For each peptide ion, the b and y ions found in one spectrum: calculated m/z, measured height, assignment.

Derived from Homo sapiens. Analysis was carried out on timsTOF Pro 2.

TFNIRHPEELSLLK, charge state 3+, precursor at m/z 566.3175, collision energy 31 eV
373.281[93] <y(3)>; 385.209[100] <b(6)(2+)>; 460.313[16] <y(4)>; 464.771[87] <y(8)(2+)>; 476.250[28] <b(4)>; 498.257[61] <b(8)(2+)>; 533.301[45] <y(9)(2+)>; 562.778[95] <b(9)(2+)>;
619.320[89] <b(10)(2+)>; 632.352[77] <b(5)>; 662.836[15] <b(11)(2+)>; 667.893[76] <y(11)(2+)>; 724.915[33] <y(12)(2+)>; 769.410[60] <b(6)>; 798.449[59] <y(13)(2+)>; 831.482[55] <y(7)>;
928.535[16] <y(8)>; 995.506[65] <b(8)>; 1065.594[15] <y(9)>; 1124.548[15] <b(9)>

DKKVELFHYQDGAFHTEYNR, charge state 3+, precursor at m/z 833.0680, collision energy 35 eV
372.224[52] <b(3)>; 410.191[20] <y(6)(2+)>; 452.225[12] <y(3)>; 471.293[29] <b(4)>; 483.725[82] <y(7)(2+)>; 499.277[65] <b(8)(2+)>; 547.754[70] <y(9)(2+)>; 580.809[26] <b(9)(2+)>;
581.268[50] <y(4)>; 600.335[21] <b(5)>; 605.268[64] <y(10)(2+)>; 644.838[11] <b(10)(2+)>; 682.315[57] <y(5)>; 702.351[29] <b(11)(2+)>; 713.419[11] <b(6)>; 766.381[44] <b(13)(2+)>;
819.358[67] <y(13)(2+)>; 819.374[31] <y(6)>; 860.488[12] <b(7)>; 892.892[57] <y(14)(2+)>; 949.434[11] <y(15)(2+)>; 966.443[61] <y(7)>; 997.547[12] <b(8)>; 1013.956[82] <y(16)(2+)>;
1063.490[39] <y(17)(2+)>; 1094.501[10] <y(9)>; 1127.537[68] <y(18)(2+)>; 1162.043[100] <b(19)(2+)>; 1209.528[26] <y(10)>; 1337.587[38] <y(11)>; 1403.695[29] <b(11)>; 1500.650[11] <y(12)>

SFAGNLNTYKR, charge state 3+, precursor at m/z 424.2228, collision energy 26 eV
341.188[42] <y(5)(2+)>; 363.166[10] <b(4)>; 397.730[71] <y(6)(2+)>; 454.751[32] <y(7)(2+)>; 466.277[10] <y(3)>; 483.262[100] <y(8)(2+)>; 518.780[45] <y(9)(2+)>; 567.325[52] <y(4)>;
681.368[50] <y(5)>; 794.452[21] <y(6)>; 908.495[42] <y(7)>; 965.516[14] <y(8)>

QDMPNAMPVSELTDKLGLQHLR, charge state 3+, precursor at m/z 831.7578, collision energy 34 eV
375.133[70] <b(3)>; 425.262[36] <y(3)>; 723.426[38] <y(6)>; 853.483[46] <y(15)(2+)>; 919.004[100] <y(16)(2+)>; 954.522[33] <y(17)(2+)>; 984.428[51] <b(9)>; 1011.544[41] <y(18)(2+)>;
1060.070[48] <y(19)(2+)>; 1125.590[33] <y(20)(2+)>

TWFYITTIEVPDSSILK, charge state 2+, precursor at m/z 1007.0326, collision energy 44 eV
260.197[42] <y(2)>; 288.134[32] <b(2)>; 435.203[80] <b(3)>; 547.345[65] <y(5)>; 598.266[40] <b(4)>; 711.350[89] <b(5)>; 759.425[45] <y(7)>; 987.536[34] <y(9)>;
1100.620[100] <y(10)>; 1201.667[18] <y(11)>; 1302.715[17] <y(12)>

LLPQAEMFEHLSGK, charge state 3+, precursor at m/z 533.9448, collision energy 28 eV
291.166[83] <y(3)>; 539.255[52] <y(9)(2+)>; 541.309[18] <y(5)>; 670.352[28] <y(6)>; 687.330[100] <y(12)(2+)>; 817.420[42] <y(7)>; 948.461[18] <y(8)>; 1077.503[15] <y(9)>;
1148.541[32] <y(10)>; 1276.599[15] <y(11)>